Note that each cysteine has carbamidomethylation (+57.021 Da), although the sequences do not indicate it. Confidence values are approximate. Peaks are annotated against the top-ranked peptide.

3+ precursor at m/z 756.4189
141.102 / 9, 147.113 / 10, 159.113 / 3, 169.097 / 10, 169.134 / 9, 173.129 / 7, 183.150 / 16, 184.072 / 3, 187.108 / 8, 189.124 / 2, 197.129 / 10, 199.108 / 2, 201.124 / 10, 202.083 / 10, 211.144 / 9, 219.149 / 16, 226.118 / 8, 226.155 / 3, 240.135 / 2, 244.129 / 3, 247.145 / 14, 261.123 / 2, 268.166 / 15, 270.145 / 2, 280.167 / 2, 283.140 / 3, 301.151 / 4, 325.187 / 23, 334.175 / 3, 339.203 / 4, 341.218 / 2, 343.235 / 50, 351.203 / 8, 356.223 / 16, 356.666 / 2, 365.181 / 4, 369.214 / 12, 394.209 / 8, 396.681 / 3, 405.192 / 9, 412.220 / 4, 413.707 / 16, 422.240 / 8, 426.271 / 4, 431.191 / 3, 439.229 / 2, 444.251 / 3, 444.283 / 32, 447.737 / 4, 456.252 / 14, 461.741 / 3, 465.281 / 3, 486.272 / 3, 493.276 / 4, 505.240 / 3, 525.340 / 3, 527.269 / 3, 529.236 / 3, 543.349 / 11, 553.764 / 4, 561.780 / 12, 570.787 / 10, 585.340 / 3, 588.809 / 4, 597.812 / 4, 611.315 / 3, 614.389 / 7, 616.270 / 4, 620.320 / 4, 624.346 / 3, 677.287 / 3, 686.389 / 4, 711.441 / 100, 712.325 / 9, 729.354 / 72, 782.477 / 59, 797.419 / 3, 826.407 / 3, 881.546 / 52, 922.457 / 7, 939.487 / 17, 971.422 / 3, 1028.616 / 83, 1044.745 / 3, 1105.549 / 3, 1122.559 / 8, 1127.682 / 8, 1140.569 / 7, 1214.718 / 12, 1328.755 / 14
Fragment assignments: 141.102 internal AP-CO, 147.113 y1+, 159.113 internal SV-CO, 169.097 internal AP, 169.134 internal PV-CO, 173.129 a2+, 183.150 internal PL-CO, 184.072 internal NS-H2O, 187.108 internal SV, 197.129 internal PV, 199.108 internal TP, 201.124 b2+, 202.083 internal NS, 211.144 internal PL, 219.149 internal VF-CO, 240.135 internal APA, 244.129 internal DK, 247.145 internal VF, 268.166 internal VAP, 283.140 internal NSV-H2O, 301.151 internal NSV, 325.187 internal NPL, 334.175 internal SVF, 339.203 internal VAPA, 343.235 y3+, 356.223 y7++, 356.666 b7-NH3++, 365.181 b7++, 369.214 internal PAVT, 405.192 b8-NH3++, 412.220 internal PLNS, 413.707 b8++, 426.271 y4-H2O+, 439.229 internal NPLN, 444.283 y4+, 461.741 b9-NH3++, 525.340 y5-H2O+, 527.269 b10++, 543.349 y5+, 561.780 b11-H2O++, 570.787 b11++, 611.315 b12-H2O++, 614.389 y6+, 620.320 b12++, 711.441 y7+, 712.325 b7-NH3+, 729.354 b7+, 782.477 y8+, 826.407 b8+, 881.546 y9+, 922.457 b9-NH3+, 939.487 b9+, 1028.616 y10+, 1122.559 b11-H2O+, 1127.682 y11+, 1140.569 b11+, 1214.718 y12+, 1328.755 y13+
Rank 1: LSDKNGNPLNSVFVAPAVTPVK
Conf.: 0.99
Modifications: none
Calculated monoisotopic mass: 2266.2321 Da
Backbone bonds with an ion: 15 of 21
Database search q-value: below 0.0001
From protein: Cyclic GMP-AMP phosphodiesterase SMPDL3A (Smpdl3a, P70158)
Measured neutral mass: 2266.235 Da

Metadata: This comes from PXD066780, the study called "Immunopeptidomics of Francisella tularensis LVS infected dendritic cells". Which protease was used? None; the peptides were measured undigested. Run on Q Exactive.